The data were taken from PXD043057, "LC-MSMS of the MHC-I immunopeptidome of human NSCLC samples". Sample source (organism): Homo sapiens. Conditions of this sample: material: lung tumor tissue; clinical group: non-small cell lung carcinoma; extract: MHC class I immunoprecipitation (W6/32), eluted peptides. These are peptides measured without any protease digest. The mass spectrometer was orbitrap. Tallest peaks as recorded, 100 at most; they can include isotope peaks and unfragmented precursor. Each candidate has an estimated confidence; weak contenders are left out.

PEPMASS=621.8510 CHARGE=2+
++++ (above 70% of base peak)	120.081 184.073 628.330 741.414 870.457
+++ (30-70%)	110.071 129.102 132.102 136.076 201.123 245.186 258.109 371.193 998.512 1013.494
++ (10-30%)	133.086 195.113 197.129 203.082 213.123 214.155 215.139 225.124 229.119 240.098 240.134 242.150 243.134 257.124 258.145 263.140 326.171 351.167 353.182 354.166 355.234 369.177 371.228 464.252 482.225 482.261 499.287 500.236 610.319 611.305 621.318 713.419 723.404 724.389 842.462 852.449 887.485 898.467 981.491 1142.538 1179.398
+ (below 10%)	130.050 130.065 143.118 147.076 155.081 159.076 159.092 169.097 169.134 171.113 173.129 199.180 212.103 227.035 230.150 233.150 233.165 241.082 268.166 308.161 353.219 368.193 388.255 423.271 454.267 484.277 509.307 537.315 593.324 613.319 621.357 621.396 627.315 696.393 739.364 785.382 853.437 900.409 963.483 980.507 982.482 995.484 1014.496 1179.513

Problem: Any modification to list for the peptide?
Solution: No, there is none to report.

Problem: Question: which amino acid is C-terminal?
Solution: L/I, leucine or isoleucine.

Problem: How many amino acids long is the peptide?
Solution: Residue count: 10.

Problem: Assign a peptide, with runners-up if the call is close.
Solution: KEIQELEQLL
Estimated confidence: very high
Other candidates: none in contention

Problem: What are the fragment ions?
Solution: y1 at 132.102, a2 at 230.150, b2-18 at 240.134, y2 at 245.186, b2 at 258.145, internal EIQ-18 at 353.182, b3-18 at 353.219, y3-18 at 355.234, internal EIQ at 371.193, b3 at 371.228, b4-17 at 482.261, y4-18 at 484.277, b4 at 499.287, internal EIQE at 500.236, b5-18 at 610.319, b5-17 at 611.305, b5 at 628.330, a6 at 713.419, b6-18 at 723.404, b6-17 at 724.389, b6 at 741.414, a7 at 842.462, b7-18 at 852.449, b7-17 at 853.437, b7 at 870.457, b8-18 at 980.507, b8-17 at 981.491, b8 at 998.512

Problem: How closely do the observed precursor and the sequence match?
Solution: The mass error is +0.6 ppm, as the calculated m/z is 621.8506.

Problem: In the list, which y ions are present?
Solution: y1 and y2.